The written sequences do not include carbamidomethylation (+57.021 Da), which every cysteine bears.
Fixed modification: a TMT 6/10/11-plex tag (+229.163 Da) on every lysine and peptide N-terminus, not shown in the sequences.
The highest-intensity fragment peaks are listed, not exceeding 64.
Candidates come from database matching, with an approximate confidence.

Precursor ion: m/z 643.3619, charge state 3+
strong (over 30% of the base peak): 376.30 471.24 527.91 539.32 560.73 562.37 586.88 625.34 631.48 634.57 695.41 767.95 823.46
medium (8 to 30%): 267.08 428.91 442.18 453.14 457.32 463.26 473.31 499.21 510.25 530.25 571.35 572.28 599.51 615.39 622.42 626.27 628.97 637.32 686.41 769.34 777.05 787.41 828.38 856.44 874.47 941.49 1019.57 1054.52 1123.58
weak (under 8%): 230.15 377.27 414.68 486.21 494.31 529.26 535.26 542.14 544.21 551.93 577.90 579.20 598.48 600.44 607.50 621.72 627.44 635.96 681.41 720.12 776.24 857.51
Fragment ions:
376.30  y1
377.27  y1 iso1
471.24  b6++
494.31  y6++
527.91  b7++
539.32  y2
562.37  b8-H2O++
571.35  b8++
622.42  y3-H2O
635.96  b9-H2O++
637.32  precursor-H2O+++
686.41  b10-H2O++ or a4
695.41  b10++
767.95  b11-H2O++
769.34  y4-H2O
777.05  b11++
787.41  y4
828.38  b5
856.44  y5-H2O
874.47  y5
941.49  b6
1054.52  b7
1123.58  b8-H2O
Best match: NPLCNLLSFTYK (0.98)
PTMs: only the fixed ones | Error: -0.2 ppm | Explained intensity: 56% | Bonds covered: 6 of 11 | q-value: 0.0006 | Protein: Centromere protein O (CENPO, Q9BU64) | Position in protein: 212-223 | Species: Homo sapiens | Observed mass: 1927.064 Da | Residues whose order the peaks leave open: N1-N5, F9-T10

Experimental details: Sample organism: Homo sapiens. Sample conditions: fraction: 17. Proteolysis was carried out with trypsin. Setup: Orbitrap Fusion Lumos, CID. MS2 resolution: low (0.5 m/z tolerance).